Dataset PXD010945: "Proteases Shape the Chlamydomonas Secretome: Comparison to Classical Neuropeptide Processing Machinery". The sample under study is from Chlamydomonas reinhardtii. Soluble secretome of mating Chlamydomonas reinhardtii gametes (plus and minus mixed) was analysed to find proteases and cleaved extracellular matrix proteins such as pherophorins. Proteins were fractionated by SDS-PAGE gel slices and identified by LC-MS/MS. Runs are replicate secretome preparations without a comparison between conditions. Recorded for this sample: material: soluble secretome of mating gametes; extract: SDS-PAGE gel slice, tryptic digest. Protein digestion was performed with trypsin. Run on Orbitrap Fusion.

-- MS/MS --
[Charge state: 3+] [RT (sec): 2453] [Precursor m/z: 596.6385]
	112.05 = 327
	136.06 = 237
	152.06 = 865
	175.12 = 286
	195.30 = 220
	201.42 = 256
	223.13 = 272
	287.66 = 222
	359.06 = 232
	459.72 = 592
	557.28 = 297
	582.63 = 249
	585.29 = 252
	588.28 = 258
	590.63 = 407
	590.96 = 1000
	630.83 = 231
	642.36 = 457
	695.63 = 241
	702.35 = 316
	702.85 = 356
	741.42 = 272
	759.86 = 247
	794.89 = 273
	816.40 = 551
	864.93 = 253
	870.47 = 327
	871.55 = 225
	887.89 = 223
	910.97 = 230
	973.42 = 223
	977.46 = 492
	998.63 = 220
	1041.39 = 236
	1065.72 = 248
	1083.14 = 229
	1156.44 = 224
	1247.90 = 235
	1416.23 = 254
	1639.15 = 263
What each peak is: y1 175.12 | y3++ 223.13 | y4++ 287.66 | y7++ 459.72 | y12++ 702.35 | y13++ 759.86 | y14++ 816.40 | b6 642.36 | b7 741.42 | b8 870.47 | y4-NH3 557.28 | parent-H2O+++ 590.63 | parent-NH3+++ 590.96 | y12++ isotope 702.85
Candidate: RLDSIGVENTEENRR, 99%
Mods: none; Chemical formula: C71H122N26O28; Backbone bonds with an ion: 9 of 14; Protein: Fructose-bisphosphate aldolase 1, chloroplastic (ALDCHL, Q42690); Location: 61-75; Neutral mass: 1786.894 Da; Order not fixed by the main ion series: S4-G6, N9-E11, N13-R14